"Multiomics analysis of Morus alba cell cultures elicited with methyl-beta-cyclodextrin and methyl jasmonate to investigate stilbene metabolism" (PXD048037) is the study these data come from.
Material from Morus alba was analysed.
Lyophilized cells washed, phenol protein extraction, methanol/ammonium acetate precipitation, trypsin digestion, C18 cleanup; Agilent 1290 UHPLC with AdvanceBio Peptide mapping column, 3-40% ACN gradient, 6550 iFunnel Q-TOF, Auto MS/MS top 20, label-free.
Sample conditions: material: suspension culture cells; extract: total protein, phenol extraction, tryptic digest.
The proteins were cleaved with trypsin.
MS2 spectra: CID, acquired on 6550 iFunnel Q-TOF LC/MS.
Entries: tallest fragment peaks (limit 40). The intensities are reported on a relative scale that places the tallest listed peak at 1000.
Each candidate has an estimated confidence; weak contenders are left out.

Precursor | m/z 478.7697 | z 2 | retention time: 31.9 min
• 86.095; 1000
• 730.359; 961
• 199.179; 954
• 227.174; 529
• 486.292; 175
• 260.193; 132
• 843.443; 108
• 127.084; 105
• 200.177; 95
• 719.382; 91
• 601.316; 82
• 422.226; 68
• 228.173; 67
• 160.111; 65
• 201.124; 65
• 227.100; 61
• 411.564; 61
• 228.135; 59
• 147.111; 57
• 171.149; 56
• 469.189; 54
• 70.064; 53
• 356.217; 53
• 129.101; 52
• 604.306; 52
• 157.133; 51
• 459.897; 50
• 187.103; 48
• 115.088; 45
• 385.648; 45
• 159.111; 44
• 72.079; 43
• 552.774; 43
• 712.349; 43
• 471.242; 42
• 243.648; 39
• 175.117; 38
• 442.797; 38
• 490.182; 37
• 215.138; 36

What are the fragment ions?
[(70.064, "immonium P"), (86.095, "immonium L/I"), (129.101, "y1-H2O"), (147.111, "y1"), (199.179, "a2"), (227.100, "int PE"), (227.174, "b2"), (243.648, "y4++"), (260.193, "y2"), (356.217, "b3"), (422.226, "y7++"), (471.242, "b4"), (486.292, "y4"), (601.316, "y5"), (712.349, "y6-H2O"), (730.359, "y6"), (843.443, "y7")]

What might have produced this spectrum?
IIEDPEIK
P(correct): 99%

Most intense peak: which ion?
m/z: 86.095 | Ion: immonium L/I | Description: the immonium ion of leucine or isoleucine

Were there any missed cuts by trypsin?
It has none.

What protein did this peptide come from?
ERBB-3 BINDING PROTEIN 1 (L484_012024, W9R290, Morus notabilis), residues 371 to 378.